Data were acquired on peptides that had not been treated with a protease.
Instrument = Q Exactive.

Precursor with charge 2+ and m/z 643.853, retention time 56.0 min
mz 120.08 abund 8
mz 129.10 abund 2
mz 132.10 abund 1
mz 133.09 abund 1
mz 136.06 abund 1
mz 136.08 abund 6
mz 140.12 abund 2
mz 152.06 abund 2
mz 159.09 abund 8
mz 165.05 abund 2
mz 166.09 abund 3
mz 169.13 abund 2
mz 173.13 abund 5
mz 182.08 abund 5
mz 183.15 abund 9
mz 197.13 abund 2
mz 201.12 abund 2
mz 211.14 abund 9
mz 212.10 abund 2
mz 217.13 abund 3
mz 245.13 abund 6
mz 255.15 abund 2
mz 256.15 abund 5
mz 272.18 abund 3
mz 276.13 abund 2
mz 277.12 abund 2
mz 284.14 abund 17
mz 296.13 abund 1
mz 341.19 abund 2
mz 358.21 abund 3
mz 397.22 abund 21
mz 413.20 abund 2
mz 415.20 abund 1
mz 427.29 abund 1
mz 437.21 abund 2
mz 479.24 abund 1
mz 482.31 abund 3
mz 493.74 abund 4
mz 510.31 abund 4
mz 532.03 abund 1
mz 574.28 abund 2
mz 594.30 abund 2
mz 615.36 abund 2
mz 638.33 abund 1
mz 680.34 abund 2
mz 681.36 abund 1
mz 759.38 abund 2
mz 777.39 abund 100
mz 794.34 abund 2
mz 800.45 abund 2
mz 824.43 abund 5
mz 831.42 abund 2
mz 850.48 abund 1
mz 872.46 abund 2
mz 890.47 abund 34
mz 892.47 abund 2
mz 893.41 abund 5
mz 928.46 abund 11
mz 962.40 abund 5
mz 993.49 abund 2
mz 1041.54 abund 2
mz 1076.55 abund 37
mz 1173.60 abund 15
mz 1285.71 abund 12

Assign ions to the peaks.
182.08 = y1, 680.34 = y6, 777.39 = y7, 890.47 = y8, 1076.55 = y9, 1173.60 = y10, 211.14 = b2, 397.22 = b3, 510.31 = b4, 759.38 = y7-H2O, 872.46 = y8-H2O, 183.15 = a2, 482.31 = a4, 256.15 = int PW-CO, 284.14 = int PW, 341.19 = int PSR, 136.08 = Imm-Y, 159.09 = Imm-W

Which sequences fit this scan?
LPWLPSRPASY
Estimated confidence: confident

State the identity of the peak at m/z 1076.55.
Peak m/z 1076.55 -> y9: the last 9 residues (WLPSRPASY), charge 1+.

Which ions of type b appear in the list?
b2, b3 and b4.

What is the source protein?
GATOR1 complex protein DEPDC5 (DEPDC5, O75140), residues 1313 to 1323.

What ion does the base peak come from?
That peak, m/z 777.39, is y7: the last 7 residues (PSRPASY), charge 1+.